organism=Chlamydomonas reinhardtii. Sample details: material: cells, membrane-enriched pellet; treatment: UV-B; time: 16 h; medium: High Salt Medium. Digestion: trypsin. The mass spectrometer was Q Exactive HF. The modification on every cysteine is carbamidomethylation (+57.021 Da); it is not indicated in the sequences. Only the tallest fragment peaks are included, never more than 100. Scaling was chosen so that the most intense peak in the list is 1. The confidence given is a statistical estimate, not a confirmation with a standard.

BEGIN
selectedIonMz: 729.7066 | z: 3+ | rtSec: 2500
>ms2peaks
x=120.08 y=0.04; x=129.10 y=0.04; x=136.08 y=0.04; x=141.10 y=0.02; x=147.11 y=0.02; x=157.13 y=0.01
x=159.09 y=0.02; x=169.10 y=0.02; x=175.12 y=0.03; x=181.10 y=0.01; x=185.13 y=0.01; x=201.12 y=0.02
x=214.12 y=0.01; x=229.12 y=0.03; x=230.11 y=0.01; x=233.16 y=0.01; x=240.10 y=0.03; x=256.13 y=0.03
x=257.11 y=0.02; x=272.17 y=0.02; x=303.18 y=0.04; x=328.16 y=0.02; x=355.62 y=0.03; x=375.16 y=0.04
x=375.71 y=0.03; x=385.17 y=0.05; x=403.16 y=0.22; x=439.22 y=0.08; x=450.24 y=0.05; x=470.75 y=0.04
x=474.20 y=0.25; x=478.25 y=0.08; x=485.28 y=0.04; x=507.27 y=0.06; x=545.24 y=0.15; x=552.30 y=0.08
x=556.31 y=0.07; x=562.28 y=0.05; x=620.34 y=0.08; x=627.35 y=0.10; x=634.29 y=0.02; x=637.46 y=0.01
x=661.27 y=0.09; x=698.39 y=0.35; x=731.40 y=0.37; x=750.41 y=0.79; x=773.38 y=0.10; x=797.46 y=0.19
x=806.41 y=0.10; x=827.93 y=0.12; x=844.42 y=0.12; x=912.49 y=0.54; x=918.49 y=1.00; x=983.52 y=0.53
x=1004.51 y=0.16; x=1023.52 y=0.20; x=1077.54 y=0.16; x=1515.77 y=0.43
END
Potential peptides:
1) [Formyl]-GKHVGIDTFGASAPAPTLYEK (0.35)
Peak annotations: 120.08 imm. F | 129.10 y1-H2O+ | 136.08 imm. Y | 147.11 y1+ | 214.12 b2+ | 230.11 int. ASA | 256.13 int. SAP | 375.71 y6++ | 439.22 y3+ | 450.24 b4+ | 507.27 b5+ | 552.30 y4+ | 620.34 b6+ | 750.41 y6+ | 918.49 y8+